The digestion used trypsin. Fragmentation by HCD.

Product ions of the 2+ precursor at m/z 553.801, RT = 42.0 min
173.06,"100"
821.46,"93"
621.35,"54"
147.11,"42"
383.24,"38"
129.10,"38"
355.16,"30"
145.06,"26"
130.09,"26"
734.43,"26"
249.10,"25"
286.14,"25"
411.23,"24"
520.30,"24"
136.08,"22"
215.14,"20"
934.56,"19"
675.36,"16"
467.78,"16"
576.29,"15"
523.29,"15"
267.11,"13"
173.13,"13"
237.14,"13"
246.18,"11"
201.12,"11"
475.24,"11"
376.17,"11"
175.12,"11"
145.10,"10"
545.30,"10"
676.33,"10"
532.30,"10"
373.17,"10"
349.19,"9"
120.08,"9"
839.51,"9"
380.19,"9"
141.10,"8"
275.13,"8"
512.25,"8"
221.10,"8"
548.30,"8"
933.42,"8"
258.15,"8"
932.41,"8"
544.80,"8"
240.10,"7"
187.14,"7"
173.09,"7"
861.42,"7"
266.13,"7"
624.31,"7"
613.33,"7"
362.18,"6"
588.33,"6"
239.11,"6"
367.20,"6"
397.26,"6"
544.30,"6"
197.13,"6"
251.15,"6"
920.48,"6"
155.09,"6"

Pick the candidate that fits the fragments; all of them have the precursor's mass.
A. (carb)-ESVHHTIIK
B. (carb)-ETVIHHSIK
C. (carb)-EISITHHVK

C; (carb)-EISITHHVK. Series b and y, matched ions: 4 for A, 7 for B and 14 for C.

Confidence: 99%
Peak annotations: 129.10 y1-H2O+, 130.09 y1-NH3+, 145.06 a1+, 147.11 y1+, 173.06 b1+, 173.13 internal IS-CO, 187.14 internal IT-CO, 197.13 internal IT-H2O, 201.12 internal IS, 215.14 internal IT, 221.10 internal TH-H2O, 237.14 internal HV, 239.11 internal TH, 246.18 y2+, 258.15 a2+, 275.13 internal HH, 286.14 b2+, 355.16 b3-H2O+, 373.17 b3+, 376.17 internal THH, 383.24 y3+, 411.23 y7++, 467.78 y8++, 475.24 internal THHV, 520.30 y4+, 544.80 precursor-H2O++, 545.30 precursor-H2O++ isotope, 621.35 y5+, 734.43 y6+, 821.46 y7+, 861.42 b7+, 934.56 y8+